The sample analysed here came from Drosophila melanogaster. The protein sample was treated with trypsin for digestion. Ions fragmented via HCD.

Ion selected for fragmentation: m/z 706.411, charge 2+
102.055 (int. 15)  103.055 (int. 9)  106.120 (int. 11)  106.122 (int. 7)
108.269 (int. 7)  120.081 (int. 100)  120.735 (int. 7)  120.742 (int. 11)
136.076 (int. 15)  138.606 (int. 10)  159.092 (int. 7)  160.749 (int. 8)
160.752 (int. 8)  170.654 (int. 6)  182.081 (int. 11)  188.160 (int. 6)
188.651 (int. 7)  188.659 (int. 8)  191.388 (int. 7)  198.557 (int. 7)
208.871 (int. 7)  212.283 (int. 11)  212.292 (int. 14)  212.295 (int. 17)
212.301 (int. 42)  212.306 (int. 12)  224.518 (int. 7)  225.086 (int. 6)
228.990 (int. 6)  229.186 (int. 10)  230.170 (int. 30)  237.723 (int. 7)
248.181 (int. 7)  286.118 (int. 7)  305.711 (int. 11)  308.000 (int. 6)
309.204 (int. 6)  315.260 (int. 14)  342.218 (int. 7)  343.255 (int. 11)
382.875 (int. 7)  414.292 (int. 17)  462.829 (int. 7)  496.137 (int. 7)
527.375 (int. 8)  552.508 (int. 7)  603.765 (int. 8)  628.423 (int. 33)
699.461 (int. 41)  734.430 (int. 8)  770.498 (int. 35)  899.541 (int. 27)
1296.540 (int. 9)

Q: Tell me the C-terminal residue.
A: Residue: tyrosine (Y).

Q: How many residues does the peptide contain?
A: Its length is 11 residues.

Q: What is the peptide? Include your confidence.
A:
1) [TMT6plex]-LALTAAEFLAY | highly likely, 90%

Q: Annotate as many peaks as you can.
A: E immonium = 102.055; F immonium = 120.081; Y immonium = 136.076; y1 = 182.081; cleaved tag = 230.170; a1 = 315.260; b1 = 343.255; b2 = 414.292; b3 = 527.375; b4 = 628.423; b5 = 699.461; b6 = 770.498; b7 = 899.541

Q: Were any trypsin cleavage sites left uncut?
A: Missed cleavages: none.